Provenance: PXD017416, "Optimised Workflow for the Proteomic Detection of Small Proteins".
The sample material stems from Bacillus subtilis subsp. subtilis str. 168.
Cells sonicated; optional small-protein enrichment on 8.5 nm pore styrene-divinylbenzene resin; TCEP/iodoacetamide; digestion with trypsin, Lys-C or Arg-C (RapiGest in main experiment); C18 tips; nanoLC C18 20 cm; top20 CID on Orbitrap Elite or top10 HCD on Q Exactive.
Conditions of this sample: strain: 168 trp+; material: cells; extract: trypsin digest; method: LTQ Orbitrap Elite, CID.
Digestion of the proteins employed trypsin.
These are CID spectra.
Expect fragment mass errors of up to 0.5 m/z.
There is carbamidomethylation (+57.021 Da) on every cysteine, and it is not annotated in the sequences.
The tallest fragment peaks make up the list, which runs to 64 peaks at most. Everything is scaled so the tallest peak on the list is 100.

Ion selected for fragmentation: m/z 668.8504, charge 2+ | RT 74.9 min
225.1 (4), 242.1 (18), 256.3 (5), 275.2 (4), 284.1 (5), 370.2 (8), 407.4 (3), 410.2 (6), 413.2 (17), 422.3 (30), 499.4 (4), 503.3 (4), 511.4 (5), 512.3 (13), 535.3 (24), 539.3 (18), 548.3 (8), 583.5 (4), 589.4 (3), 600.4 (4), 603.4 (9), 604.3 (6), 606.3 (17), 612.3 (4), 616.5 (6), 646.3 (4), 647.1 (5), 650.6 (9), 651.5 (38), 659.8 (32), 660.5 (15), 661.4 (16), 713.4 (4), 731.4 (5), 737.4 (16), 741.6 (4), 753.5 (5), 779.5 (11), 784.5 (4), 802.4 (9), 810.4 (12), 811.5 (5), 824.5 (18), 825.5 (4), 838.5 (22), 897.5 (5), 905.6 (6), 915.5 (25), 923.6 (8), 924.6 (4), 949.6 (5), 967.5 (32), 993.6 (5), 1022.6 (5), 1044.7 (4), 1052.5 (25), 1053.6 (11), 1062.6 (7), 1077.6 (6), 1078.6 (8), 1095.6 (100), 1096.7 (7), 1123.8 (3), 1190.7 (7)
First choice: LQQETMALFQK
Match probability: 0.99
Modifications: none
Theoretical neutral mass: 1335.6857 Da
Mass error: +0.4 ppm
Share of listed intensity explained: 60%
Cleavages seen: 10 of 10
Organism: Bacillus subtilis
Observed mass: 1335.686 Da
Assigned peaks:
275.2,y2
422.3,y3
535.3,y4
606.3,y5
737.4,y6
838.5,y7
967.5,y8
1095.6,y9
548.3,y9^2
612.3,y10^2
242.1,b2
370.2,b3
499.4,b4
600.4,b5
731.4,b6
802.4,b7
915.5,b8
1062.6,b9
1190.7,b10
589.4,y5-17
1077.6,y9-18
1078.6,y9-17
539.3,y9-18^2
603.4,y10-18^2
225.1,b2-17
713.4,b6-18
784.5,b7-18
897.5,b8-18
1044.7,b9-18
659.8,prec-18^2
1096.7,y9 M+1